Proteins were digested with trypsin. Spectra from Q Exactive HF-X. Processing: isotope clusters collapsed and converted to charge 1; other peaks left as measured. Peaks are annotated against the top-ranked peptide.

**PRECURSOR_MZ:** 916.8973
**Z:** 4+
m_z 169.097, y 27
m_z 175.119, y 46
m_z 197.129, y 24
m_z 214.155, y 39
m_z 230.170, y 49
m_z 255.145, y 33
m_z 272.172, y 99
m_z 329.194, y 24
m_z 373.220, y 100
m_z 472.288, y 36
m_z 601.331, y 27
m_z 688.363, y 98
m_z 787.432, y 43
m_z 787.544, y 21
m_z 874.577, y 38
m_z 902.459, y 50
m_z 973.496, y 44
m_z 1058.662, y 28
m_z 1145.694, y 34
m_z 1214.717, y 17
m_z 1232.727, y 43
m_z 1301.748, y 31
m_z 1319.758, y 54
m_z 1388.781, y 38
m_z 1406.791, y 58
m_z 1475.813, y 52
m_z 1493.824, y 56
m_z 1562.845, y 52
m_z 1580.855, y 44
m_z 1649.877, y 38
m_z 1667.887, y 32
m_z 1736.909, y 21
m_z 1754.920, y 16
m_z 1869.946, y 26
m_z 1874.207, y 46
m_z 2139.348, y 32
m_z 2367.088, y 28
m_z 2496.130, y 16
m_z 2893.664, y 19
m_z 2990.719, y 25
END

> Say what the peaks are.
y1 at 175.119 | cleaved tag at 230.170 | y2-NH3 at 255.145 | y2 at 272.172 | y3 at 373.220 | y4 at 472.288 | y5 at 601.331 | y6 at 688.363 | y7 at 787.432 | b3 at 787.544 | b4 at 874.577 | y8 at 902.459 | y9 at 973.496 | b6 at 1058.662 | b7 at 1145.694 | b8-H2O at 1214.717 | b8 at 1232.727 | b9-H2O at 1301.748 | b9 at 1319.758 | b10-H2O at 1388.781 | b10 at 1406.791 | b11-H2O at 1475.813 | b11 at 1493.824 | b12-H2O at 1562.845 | b12 at 1580.855 | b13-H2O at 1649.877 | b13 at 1667.887 | b14-H2O at 1736.909 | b14 at 1754.920 | b15 at 1869.946

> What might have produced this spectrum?
(+229.16)-K(+229.16)VTSPSSSSSSSSSDS(+79.97)ES(+79.97)DDEADVSEVTPR - 0.85; alternatively (+229.16)-K(+229.16)VTSPSSSSSSSSS(+79.97)DS(+79.97)ESDDEADVSEVTPR - 0.05
These differ only in where the modification sits.

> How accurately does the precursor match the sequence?
We calculate m/z 916.8974, so the error is -0.1 ppm.

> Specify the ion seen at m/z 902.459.
The peak at m/z 902.459 belongs to y8, i.e. the last 8 residues (DVSEVTPR), charge 1+.